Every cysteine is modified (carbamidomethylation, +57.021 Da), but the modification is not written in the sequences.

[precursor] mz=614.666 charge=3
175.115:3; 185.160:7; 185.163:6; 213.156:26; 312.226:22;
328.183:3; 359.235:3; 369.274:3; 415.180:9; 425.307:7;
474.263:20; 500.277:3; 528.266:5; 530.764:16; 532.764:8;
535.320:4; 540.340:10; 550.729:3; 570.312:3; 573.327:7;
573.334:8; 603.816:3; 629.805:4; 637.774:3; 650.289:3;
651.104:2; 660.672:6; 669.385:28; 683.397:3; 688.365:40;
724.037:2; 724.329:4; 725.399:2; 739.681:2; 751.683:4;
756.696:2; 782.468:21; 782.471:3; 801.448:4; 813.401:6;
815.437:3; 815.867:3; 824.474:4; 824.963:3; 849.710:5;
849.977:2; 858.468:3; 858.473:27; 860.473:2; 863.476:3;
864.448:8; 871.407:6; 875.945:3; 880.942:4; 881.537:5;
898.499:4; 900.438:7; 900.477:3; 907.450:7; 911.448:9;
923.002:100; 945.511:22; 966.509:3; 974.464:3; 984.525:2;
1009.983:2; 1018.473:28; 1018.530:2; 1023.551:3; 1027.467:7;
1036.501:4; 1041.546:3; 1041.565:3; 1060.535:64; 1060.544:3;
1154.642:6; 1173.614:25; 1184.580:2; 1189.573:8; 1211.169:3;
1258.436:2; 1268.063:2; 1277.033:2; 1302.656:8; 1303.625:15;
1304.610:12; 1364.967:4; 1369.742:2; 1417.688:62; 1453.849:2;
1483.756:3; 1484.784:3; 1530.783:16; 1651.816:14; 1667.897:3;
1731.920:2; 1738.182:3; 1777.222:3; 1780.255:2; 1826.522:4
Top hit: IVVLDEIDSGLDVDALR
Certainty: secure
PTMs: none
Cleavages seen: 14 of 16
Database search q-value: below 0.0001
Protein match: FeS assembly ATPase SufC (CPM_0640, A0A1N5TSS3)
Residues: 165-181
Organism: Cuniculiplasma divulgatum
Neutral mass: 1840.976 Da
Residues the ladder does not order: I1-V2, A15-L16
Peaks accounted for:
| m/z | ion |
|---|---|
| 175.12 | y1 |
| 359.24 | y3 |
| 474.26 | y4 |
| 573.33 | y5 |
| 688.37 | y6 |
| 801.45 | y7 |
| 858.47 | y8 |
| 945.51 | y9 |
| 1060.54 | y10 |
| 530.76 | y10++ |
| 1173.61 | y11 |
| 1302.66 | y12 |
| 1417.69 | y13 |
| 1530.78 | y14 |
| 213.16 | b2 |
| 312.23 | b3 |
| 425.31 | b4 |
| 540.34 | b5 |
| 669.39 | b6 |
| 782.47 | b7 |
| 984.53 | b9 |
| 1041.55 | b10 |
| 1154.64 | b11 |
| 1483.76 | b14 |
| 1667.90 | b16 |
| 966.51 | b9-H2O |
| 1023.55 | b10-H2O |
| 185.16 | a2 |

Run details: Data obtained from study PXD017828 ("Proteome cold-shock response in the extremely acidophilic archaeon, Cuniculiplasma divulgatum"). Source species: Cuniculiplasma divulgatum. Recorded for this sample: strain: S5 (JCM 30642T); material: cells; medium: modified DSMZ medium 88. Proteolysis: trypsin.